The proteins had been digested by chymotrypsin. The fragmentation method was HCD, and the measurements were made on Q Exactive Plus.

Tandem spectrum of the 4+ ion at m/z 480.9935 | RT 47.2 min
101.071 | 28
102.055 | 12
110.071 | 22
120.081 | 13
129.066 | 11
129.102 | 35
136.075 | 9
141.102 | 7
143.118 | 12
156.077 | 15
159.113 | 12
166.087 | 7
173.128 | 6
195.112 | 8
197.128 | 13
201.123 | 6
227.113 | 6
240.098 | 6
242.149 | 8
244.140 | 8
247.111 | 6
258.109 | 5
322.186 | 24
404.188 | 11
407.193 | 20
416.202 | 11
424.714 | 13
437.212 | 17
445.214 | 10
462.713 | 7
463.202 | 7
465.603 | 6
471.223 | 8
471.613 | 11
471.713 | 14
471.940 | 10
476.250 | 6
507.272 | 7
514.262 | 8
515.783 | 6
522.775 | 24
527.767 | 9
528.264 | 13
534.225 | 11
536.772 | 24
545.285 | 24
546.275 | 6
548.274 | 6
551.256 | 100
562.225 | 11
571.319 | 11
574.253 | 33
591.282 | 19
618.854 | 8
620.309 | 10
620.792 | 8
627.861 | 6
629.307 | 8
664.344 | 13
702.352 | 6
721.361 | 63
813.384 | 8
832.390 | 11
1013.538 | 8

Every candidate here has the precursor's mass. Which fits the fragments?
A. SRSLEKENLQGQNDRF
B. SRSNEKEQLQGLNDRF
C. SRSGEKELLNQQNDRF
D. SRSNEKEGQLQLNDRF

Answer: B
Totals of matched b and y ions: 6 for A, 13 for B, 6 for C and 11 for D.

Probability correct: 99%
What each peak is: imm. Q = 101.07 | imm. E = 102.06 | imm. F = 120.08 | y1 = 166.09 | b2-NH3 = 227.11 | int(EQ-H2O) = 240.10 | int(QL) = 242.15 | b2 = 244.14 | int(EQ) = 258.11 | y2 = 322.19 | b7-H2O^2 = 407.19 | b7^2 = 416.20 | y3 = 437.21 | b4 = 445.21 | b8-H2O^2 = 471.22 | b8-NH3^2 = 471.71 | b9-H2O^2 = 527.77 | b9-NH3^2 = 528.26 | y4-NH3 = 534.23 | b9^2 = 536.77 | y4 = 551.26 | b5 = 574.25 | b11-H2O^2 = 620.31 | b11-NH3^2 = 620.79 | b11^2 = 629.31 | y5 = 664.34 | b6 = 702.35 | y6 = 721.36 | b7-H2O = 813.38 | y7-NH3 = 832.39